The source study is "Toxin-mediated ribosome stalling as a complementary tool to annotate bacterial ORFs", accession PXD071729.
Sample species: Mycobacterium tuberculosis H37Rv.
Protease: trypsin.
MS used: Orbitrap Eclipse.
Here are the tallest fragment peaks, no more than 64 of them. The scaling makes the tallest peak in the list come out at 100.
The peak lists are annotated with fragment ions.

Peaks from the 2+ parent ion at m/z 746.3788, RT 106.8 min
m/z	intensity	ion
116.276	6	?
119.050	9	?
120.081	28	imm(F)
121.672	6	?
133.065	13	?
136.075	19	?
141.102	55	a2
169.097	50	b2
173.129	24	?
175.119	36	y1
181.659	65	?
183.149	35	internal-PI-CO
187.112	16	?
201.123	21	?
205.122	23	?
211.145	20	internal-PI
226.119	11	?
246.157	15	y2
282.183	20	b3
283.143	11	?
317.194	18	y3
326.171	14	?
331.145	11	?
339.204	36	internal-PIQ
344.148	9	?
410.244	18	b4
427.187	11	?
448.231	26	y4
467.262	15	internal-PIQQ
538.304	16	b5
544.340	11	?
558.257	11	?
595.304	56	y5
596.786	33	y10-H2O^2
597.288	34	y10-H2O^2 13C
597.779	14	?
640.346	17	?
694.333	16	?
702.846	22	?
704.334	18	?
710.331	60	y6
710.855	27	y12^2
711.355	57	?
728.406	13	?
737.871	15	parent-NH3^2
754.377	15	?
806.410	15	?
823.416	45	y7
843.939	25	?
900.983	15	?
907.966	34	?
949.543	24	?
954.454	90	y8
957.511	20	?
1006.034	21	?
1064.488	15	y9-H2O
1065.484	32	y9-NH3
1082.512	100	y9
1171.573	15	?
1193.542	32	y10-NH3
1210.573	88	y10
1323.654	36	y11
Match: APIQQMIDFMAAR
Certainty: 0.99
Runners-up: -
Modifications: none
Chemical formula: C65H106N18O18S2
Mass error: +3.8 ppm
Intensity explained: 62%
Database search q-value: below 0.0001
From protein: Putative S-adenosyl-L-methionine-dependent methyltransferase Rv3767c (Rv3767c, P9WFH5)
Order not fixed by the main ion series: none